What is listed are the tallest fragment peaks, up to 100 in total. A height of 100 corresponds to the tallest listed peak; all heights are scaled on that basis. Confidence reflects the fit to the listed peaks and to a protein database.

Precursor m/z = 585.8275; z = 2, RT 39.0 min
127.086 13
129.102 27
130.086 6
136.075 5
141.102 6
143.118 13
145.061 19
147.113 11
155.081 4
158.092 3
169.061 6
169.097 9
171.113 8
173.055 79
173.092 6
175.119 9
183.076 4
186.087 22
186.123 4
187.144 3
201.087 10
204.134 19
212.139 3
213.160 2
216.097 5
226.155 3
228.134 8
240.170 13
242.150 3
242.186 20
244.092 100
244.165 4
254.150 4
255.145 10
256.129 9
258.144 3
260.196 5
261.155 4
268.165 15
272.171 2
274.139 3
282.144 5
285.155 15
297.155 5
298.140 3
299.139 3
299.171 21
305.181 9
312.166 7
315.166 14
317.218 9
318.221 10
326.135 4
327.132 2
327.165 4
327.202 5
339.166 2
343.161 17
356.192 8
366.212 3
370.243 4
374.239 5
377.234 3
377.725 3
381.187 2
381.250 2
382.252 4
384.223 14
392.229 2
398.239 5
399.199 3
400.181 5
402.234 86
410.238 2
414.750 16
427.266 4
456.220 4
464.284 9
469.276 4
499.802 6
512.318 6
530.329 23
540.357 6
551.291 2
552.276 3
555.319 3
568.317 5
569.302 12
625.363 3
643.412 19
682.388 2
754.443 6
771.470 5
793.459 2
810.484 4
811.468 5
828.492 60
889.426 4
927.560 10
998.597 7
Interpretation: [+43.0058]-EAVGQLKPTGK 99%
Modifications: carbamylation on the N-terminus
Chemical formula: C50H87N15O17
Monoisotopic mass: 1169.6404 Da
Mass error: +0.0 ppm
Matched intensity: 73%
Protein match: Nestin (NES, P48681)
Protein positions: 609-619
Organism: Homo sapiens
Precursor neutral mass: 1169.640 Da
Stretches of unproven order: none
Fragment matches: 129.102 is y1-18, 130.086 is y1-17, 143.118 is int. AV-28, 145.061 is a1, 147.113 is y1, 158.092 is int. GQ-28, 171.113 is int. AV, 173.055 is b1, 186.087 is int. GQ, 186.123 is y2-18, 204.134 is y2, 216.097 is a2, 226.155 is int. KP, 228.134 is int. AVG, 242.150 is int. QL, 242.186 is int. LK, 244.092 is b2, 256.129 is int. PTG, 285.155 is int. VGQ, 299.171 is int. GQL, 305.181 is y3, 315.166 is a3, 327.202 is int. KPT, 343.161 is b3, 356.192 is int. AVGQ, 370.243 is int. QLK, 377.234 is y7-18^2, 377.725 is y7-17^2, 384.223 is y4-18, 398.239 is int. VGQL, 400.181 is b4, 402.234 is y4, 414.750 is y8^2, 427.266 is int. GQLK, 464.284 is y9^2, 499.802 is y10^2, 512.318 is y5-18, 530.329 is y5, 643.412 is y6, 754.443 is y7-17, 771.470 is y7, 810.484 is y8-18, 811.468 is y8-17, 828.492 is y8, 927.560 is y9, 998.597 is y10

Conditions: The analysed material came from Homo sapiens. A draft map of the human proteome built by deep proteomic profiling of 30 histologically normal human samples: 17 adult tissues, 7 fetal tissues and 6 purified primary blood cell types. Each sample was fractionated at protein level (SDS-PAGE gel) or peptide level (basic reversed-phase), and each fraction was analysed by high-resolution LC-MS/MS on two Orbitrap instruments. Sample conditions: clinical group: histologically normal; time: fetal; material: brain; extract: basic reversed-phase peptide fractionation; method: basic reversed-phase fractionation, LTQ Orbitrap Elite; fraction: 22. Proteins were proteolysed with trypsin. Spectra were acquired by HCD fragmentation.